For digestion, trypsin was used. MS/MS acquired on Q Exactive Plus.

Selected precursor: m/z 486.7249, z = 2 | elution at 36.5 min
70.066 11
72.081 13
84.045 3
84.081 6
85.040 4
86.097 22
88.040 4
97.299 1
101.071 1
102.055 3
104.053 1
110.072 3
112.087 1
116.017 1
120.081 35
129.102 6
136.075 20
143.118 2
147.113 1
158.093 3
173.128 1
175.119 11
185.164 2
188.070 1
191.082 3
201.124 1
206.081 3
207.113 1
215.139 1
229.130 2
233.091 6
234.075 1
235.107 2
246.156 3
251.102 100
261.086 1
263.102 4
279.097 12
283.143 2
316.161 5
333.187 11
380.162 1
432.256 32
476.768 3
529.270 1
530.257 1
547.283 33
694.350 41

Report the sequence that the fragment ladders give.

The precursor at m/z 486.7249 with charge 2+ has a neutral mass of 971.435 Da.

y ions read from the C-terminal end; the starting point is water plus a proton (19.018):
y1 175.119: +156.101 = R
y2 246.156: +71.037 = A
y3 333.187: +87.031 = S
y4 432.256: +99.069 = V
y5 547.283: +115.027 = D
y6 694.350: +147.067 = F
Difference between MH+ and the last y ion: 278.09 = a gap that could be D + Y, or F + M, or M + M(+15.99)

Reading, N- to C-terminus: <278.09>FDVSAR (unresolved stretches are given as masses).

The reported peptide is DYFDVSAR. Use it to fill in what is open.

DY weighs 278.090, for the gap of 278.09.
Total: 971.435 Da calculated, 971.435 Da from the precursor.

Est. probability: 99%
Fragment assignments:
72.081: V immonium
88.040: a1
112.087: R-NH3 immonium
120.081: F immonium
136.075: Y immonium
158.093: y1-NH3
175.119: y1
229.130: y2-NH3
235.107: FD-CO internal
246.156: y2
251.102: a2
261.086: b2-H2O
263.102: FD internal
279.097: b2
316.161: y3-NH3
333.187: y3
432.256: y4
529.270: y5-H2O
530.257: y5-NH3
547.283: y5
694.350: y6